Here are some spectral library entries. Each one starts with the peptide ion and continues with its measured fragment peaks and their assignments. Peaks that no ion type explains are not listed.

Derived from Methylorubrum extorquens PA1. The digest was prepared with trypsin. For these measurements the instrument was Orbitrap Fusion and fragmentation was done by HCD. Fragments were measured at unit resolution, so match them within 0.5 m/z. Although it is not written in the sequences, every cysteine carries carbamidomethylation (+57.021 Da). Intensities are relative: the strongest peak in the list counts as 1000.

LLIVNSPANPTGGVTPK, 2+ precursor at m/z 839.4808
- 129.1(154) <y1-H2O>
- 199.2(177) <a2>
- 227.2(513) <b2>
- 244.2(192) <y2>
- 340.3(351) <b3>
- 439.3(130) <b4>
- 519.8(193) <y11++>
- 554.3(170) <y12-H2O++>
- 756.5(355) <y8>
- 830.5(354) <precursor-H2O++>
- 1038.6(1000) <y11>
- 1039.6(158) <y11 isotope>
- 1125.5(213) <y12>
- 1239.7(176) <y13>
- 1240.6(131) <y13 isotope>
Match probability: 99%

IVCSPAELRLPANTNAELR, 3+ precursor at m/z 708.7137
- 175.1(18) <y1>
- 185.2(275) <a2>
- 213.1(98) <b2>
- 288.3(44) <y2>
- 373.2(89) <b3>
- 684.7(114) <y12++>
- 703.4(16) <y6>
- 749.0(21) <y13++>
- 784.7(56) <y14++>
- 833.3(708) <y15++>
- 876.8(526) <y16++>
- 956.8(1000) <y17++>
- 985.6(29) <y9>
Match probability: 99%

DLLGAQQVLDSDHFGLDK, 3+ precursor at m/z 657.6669
- 129.2(116) <y1-H2O>
- 201.1(1000) <a2>
- 229.1(748) <b2>
- 342.2(82) <b3>
- 399.3(88) <b4>
- 432.3(109) <y4>
- 459.8(90) <y8++>
- 470.2(81) <b5>
- 579.4(104) <y5>
- 581.8(106) <y16+++>
- 623.4(119) <y11++>
- 678.6(207) <y12-H2O++>
- 716.6(77) <y6>
- 742.7(326) <y13-H2O++>
- 787.0(92) <y14++>
- 815.6(481) <y15++>
- 872.2(281) <y16++>
- 918.5(152) <y8>
- 919.6(94) <y8 isotope>
- 1033.5(244) <y9>
- 1146.6(297) <y10>
- 1147.7(125) <y10 isotope>
- 1245.8(132) <y11>
Match probability: 99%